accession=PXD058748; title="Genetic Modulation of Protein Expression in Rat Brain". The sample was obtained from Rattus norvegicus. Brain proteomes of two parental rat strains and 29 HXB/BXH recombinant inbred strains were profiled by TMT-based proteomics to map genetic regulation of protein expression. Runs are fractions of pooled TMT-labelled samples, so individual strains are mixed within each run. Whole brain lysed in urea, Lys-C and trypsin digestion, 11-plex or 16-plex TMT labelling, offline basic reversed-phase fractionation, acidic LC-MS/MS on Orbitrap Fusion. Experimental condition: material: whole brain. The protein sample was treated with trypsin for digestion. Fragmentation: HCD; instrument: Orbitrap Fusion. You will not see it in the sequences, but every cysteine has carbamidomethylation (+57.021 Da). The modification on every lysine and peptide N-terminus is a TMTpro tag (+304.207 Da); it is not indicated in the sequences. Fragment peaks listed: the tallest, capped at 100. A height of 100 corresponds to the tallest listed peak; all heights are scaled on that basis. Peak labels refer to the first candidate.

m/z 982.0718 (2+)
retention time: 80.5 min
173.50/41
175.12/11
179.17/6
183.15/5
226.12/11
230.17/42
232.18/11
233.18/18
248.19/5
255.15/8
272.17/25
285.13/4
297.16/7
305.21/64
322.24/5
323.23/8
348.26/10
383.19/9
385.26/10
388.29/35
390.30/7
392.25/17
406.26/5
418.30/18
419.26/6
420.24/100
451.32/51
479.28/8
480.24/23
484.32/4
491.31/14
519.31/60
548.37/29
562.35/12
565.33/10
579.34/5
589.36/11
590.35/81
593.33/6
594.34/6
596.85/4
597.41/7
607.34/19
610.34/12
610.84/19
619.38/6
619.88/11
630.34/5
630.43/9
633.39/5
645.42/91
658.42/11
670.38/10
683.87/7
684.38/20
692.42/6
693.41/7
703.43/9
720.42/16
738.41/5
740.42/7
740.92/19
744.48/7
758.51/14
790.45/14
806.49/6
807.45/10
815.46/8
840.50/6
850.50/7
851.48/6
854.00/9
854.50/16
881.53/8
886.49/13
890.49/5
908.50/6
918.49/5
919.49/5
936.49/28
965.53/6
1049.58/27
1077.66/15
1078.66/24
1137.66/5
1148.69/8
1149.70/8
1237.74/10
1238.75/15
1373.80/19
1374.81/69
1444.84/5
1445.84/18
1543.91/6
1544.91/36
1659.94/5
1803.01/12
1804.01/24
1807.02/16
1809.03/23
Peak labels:
y1 175.12
y2 272.17
y3 385.26
y4 484.32
y5 597.41
y6 744.48
y7 881.53
y9 1077.66
y10 1148.69
y12 1373.80
y13 1444.84
y14 1543.91
b1 420.24
b2 519.31
b3 590.35
b5 815.46
b6 886.49
b9++ 610.34
b10++ 683.87
b11++ 740.42
y2-NH3 255.15
b7-H2O 965.53
a1 392.25
a2 491.31
a3 562.35
internal APQ 297.16
internal PVHFL 594.34
internal PQAPVH 630.34
internal PVHFLV 693.41
intact tag 305.21
y10 13C 1149.70
Candidate: DVAPQAPVHFLVIPR
How sure: high, 99%
Elemental formula: C86[13C]7H148N22[15N]2O22
Calculated mass: 1962.1376 Da
Share of listed intensity explained: 35%
Backbone bonds with an ion: 12 of 14
Observed mass: 1962.129 Da
Residues whose order the peaks leave open: P4-Q5, P7-V8